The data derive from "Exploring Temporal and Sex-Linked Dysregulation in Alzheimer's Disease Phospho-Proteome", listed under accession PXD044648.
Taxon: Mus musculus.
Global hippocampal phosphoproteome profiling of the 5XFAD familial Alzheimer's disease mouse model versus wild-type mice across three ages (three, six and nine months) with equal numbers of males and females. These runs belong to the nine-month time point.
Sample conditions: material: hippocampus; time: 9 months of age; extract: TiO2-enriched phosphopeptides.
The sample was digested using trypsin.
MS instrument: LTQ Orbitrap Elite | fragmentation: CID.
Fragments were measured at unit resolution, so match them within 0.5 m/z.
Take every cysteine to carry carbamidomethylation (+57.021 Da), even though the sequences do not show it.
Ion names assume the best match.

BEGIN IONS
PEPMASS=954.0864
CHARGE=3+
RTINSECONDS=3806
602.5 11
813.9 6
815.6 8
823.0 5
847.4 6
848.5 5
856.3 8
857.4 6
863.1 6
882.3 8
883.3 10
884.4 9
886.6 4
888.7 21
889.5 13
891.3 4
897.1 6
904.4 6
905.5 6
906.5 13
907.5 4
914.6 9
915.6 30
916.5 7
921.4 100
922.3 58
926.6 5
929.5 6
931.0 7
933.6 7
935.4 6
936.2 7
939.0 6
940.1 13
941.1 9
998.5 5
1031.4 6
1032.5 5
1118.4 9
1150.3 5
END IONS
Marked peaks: 921.4 parent-H3PO4 3+, 915.6 b16 2+, 940.1 y17 2+, 906.5 b16-H2O 2+, 1118.4 y10, 856.3 y15 2+, 933.6 y9-H3PO4, 847.4 y7, 823.0 b15-H3PO4 2+
Peptide matches: {"DVSDERLS(ph)PAKS(ph)PSLSPSPPS(ph)PIEK": "30%", "DVS(ph)DERLSPAKS(ph)PSLSPSPPS(ph)PIEK": "15%", "DVSDERLS(ph)PAKS(ph)PSLSPS(ph)PPSPIEK": "10%", "DVSDERLS(ph)PAKSPSLS(ph)PSPPS(ph)PIEK": "5%"}
Too few site-determining ions to place the modification firmly.
Measured neutral mass: 2859.237 Da